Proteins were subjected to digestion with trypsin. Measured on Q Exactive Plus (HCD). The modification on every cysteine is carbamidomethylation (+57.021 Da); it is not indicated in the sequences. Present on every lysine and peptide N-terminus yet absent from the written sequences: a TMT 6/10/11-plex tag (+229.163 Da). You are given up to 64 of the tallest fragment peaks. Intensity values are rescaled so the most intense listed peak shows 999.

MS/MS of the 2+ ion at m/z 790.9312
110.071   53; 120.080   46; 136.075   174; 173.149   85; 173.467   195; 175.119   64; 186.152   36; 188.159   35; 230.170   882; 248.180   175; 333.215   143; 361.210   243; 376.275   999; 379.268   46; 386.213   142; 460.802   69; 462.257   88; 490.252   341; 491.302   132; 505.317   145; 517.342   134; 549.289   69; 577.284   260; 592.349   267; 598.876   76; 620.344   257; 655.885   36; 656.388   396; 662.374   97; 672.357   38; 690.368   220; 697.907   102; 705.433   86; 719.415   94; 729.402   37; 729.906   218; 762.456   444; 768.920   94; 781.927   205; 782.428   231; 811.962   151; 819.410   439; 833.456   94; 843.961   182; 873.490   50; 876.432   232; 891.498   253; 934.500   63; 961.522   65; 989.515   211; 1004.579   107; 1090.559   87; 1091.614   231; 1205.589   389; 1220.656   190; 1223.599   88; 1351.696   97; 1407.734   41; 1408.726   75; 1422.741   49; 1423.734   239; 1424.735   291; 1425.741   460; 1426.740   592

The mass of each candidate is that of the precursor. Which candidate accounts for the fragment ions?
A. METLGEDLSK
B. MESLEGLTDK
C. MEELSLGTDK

Final answer: B, MESLEGLTDK.

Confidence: almost certain, 99%
Fragment annotation:
  230.170 whole tag
  333.215 a(1)+
  361.210 b(1)+
  376.275 y(1)+
  462.257 a(2)+
  490.252 b(2)+
  491.302 y(2)+
  549.289 a(3)+
  577.284 b(3)+
  592.349 y(3)+
  662.374 a(4)+
  672.357 b(4)-H2O+
  690.368 b(4)+
  705.433 y(4)+
  762.456 y(5)+
  781.927 precursor-H2O++
  782.428 precursor-H2O++ iso1
  819.410 b(5)+
  873.490 y(6)-H2O+
  876.432 b(6)+
  891.498 y(6)+
  961.522 a(7)+
  989.515 b(7)+
  1004.579 y(7)+
  1090.559 b(8)+
  1091.614 y(8)+
  1205.589 b(9)+
  1220.656 y(9)+